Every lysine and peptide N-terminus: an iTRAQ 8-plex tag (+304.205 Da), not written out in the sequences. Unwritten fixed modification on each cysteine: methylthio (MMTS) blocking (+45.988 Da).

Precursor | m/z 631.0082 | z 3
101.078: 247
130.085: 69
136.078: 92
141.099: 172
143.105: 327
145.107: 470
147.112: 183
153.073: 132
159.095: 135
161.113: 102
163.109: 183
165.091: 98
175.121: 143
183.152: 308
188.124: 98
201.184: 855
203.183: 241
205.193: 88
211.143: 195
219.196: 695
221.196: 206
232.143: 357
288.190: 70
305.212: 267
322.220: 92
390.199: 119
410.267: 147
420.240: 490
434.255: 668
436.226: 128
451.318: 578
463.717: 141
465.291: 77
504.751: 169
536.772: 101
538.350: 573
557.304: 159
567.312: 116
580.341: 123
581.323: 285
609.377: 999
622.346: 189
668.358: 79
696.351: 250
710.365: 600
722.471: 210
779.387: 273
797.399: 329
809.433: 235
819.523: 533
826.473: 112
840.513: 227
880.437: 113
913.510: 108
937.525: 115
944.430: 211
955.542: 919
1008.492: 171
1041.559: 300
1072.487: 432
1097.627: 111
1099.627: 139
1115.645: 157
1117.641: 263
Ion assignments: 451.318 y1, 538.350 y2, 722.471 y4, 819.523 y5, 410.267 y5^2+, 434.255 b1, 581.323 b2, 710.365 b3, 797.399 b4, 944.430 b5, 1072.487 b6, 465.291 y6-18^2+, 779.387 b4-18, 880.437 b5-64, 1008.492 b6-64, 305.212 intact tag
Likeliest peptide: EFESM(+15.99)QPLASK
Estimated probability: 99%
Calculated mass: 1890.0018 Da
Backbone bonds with an ion: 9 of 10
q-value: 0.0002
Observed mass: 1890.003 Da

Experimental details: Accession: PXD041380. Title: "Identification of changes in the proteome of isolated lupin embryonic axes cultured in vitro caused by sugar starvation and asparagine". Species listed for the study: Lupinus albus and Lupinus mutabilis. The sample: material: embryonic axes; time: 96 h in vitro culture; medium: Heller medium. Proteins were digested with trypsin. Instrument = Q Exactive.